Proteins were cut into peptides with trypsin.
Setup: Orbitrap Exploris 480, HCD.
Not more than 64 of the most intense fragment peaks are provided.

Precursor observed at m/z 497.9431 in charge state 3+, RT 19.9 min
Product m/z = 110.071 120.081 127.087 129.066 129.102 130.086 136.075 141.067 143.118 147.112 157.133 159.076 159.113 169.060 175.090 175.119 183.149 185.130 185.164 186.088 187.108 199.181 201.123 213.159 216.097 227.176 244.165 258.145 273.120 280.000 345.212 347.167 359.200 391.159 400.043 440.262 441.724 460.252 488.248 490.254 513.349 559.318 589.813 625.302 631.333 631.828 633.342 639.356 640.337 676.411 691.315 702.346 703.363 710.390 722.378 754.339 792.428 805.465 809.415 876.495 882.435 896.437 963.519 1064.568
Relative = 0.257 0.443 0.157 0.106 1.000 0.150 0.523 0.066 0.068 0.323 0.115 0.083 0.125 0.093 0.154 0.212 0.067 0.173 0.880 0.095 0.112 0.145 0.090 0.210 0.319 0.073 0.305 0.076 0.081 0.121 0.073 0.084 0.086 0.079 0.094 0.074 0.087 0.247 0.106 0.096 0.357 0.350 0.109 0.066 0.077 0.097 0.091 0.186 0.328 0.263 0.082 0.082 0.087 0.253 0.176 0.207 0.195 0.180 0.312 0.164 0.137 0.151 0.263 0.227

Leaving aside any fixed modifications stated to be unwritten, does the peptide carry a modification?
The answer is no.

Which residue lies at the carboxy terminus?
K, that is, lysine.

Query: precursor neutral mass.
1490.807 Da, i.e. (m/z − 1.00728) × 3.

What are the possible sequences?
{"VITNTSAEYPLRK": 0.99}

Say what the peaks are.
147.112 y1 | 513.349 y4 | 676.411 y5 | 805.465 y6 | 876.495 y7 | 963.519 y8 | 1064.568 y9 | 589.813 y10^2 | 640.337 y11^2 | 213.159 b2 | 129.102 y1-18 | 130.086 y1-17 | 631.333 y11-18^2 | 631.828 y11-17^2 | 185.164 a2 | 136.075 imm Y